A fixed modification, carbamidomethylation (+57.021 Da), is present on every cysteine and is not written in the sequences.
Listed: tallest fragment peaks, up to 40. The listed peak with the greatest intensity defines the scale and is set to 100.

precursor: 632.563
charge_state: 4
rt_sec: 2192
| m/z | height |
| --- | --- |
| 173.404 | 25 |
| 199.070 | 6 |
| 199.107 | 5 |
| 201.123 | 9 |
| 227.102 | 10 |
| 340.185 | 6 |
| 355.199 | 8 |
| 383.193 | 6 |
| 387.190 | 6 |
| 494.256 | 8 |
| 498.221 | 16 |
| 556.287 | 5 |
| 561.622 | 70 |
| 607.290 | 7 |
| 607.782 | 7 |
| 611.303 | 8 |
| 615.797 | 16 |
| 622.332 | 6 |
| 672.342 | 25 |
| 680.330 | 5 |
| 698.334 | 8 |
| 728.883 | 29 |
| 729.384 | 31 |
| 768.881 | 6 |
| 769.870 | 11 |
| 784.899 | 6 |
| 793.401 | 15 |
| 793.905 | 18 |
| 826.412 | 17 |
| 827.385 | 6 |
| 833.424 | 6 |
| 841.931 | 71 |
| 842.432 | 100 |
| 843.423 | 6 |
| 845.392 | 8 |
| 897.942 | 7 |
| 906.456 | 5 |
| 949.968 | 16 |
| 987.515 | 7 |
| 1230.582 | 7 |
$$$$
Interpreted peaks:
  622.332 y5
  494.256 y8²⁺
  1230.582 y10
  615.797 y10²⁺
  672.342 y11²⁺
  728.883 y12²⁺
  793.401 y13²⁺
  841.931 y14²⁺
  561.622 y14³⁺
  906.456 y15²⁺
  949.968 y16²⁺
  845.392 b8
  607.290 y10-NH3²⁺
  833.424 y14-NH3²⁺
  897.942 y15-NH3²⁺
  383.193 b4-H2O
  498.221 b5-H2O
  611.303 b6-H2O
  698.334 b7-H2O
  827.385 b8-H2O
  199.107 int. EP-CO
  201.123 int. LS
  227.102 int. EP
  340.185 int. PEL
  387.190 int. TGLD
  729.384 y12²⁺ M+1
  793.905 y13²⁺ M+1
  842.432 y14²⁺ M+1
ID: ETGLDLSEPELIQDLHDGDRFK (0.90)
PTMs: none
Calculated mass: 2526.2238 Da
Explained intensity: 83%
Cleavages seen: 9 of 21
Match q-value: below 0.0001
Protein match: Putative metallo-hydrolase (FEAC_23150, A0A0D8FUJ2)
Order taken from the database: E1-L6, Q13-D14, L15-D17, G18-K22

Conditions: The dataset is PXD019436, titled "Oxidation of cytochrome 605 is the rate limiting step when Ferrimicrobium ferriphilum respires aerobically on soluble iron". Sample organism: Ferrimicrobium acidiphilum DSM 19497. Enzyme used for proteolysis: trypsin. Fragmentation: HCD; instrument: Orbitrap Fusion.